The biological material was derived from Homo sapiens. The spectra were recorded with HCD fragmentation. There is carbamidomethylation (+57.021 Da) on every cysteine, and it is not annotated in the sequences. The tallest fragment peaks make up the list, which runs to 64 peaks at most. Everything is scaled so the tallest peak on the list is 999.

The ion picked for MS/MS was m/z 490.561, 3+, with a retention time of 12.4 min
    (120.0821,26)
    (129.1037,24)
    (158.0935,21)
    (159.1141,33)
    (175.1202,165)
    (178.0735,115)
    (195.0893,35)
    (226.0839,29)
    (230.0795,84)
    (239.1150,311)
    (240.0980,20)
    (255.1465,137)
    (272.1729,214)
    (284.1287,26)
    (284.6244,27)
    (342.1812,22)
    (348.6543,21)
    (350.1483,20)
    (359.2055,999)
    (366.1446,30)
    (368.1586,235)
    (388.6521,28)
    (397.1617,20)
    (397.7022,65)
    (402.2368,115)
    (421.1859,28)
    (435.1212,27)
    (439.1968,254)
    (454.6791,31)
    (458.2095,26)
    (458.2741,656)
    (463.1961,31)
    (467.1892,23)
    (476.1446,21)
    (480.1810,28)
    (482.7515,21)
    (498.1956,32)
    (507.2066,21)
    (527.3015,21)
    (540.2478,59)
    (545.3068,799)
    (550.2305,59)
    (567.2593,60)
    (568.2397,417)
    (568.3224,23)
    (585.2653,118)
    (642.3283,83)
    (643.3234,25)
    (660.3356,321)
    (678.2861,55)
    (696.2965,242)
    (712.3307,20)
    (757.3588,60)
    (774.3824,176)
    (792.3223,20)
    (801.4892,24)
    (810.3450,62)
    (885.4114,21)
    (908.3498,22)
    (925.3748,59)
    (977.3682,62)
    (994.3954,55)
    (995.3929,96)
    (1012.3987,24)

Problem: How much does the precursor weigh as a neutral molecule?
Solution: Result 1468.661 Da; calc: (m/z − 1.00728) × 3.

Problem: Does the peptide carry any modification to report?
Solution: None to report.

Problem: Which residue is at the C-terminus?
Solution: Arginine, R.

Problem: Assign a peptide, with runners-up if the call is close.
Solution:
1. THEAEQNDSVSPR [98%]

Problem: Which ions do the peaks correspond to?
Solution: y1-NH3+ at 158.0935 | y1+ at 175.1202 | int ND at 230.0795 | b2+ at 239.1150 | y2-NH3+ at 255.1465 | y2+ at 272.1729 | b5++ at 284.6244 | y3-NH3+ at 342.1812 | b6++ at 348.6543 | b3-H2O+ at 350.1483 | y3+ at 359.2055 | b3+ at 368.1586 | b7-NH3++ at 397.1617 | b4-H2O+ at 421.1859 | b4+ at 439.1968 | b8-NH3++ at 454.6791 | y4+ at 458.2741 | int HEAE at 467.1892 | b9-NH3++ at 498.1956 | y5-H2O+ at 527.3015 | a5+ at 540.2478 | y5+ at 545.3068 | b5-H2O+ at 550.2305 | b5+ at 568.2397 | y6-H2O+ at 642.3283 | y6+ at 660.3356 | b6-H2O+ at 678.2861 | b6+ at 696.2965 | y7-NH3+ at 757.3588 | y7+ at 774.3824 | b7-H2O+ at 792.3223 | b7+ at 810.3450 | y8-NH3+ at 885.4114 | b8-NH3+ at 908.3498 | b8+ at 925.3748 | b9-H2O+ at 994.3954 | b9+ at 1012.3987

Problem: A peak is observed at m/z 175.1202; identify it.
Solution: m/z 175.1202 represents y1+, namely the last residue (R), charge 1+.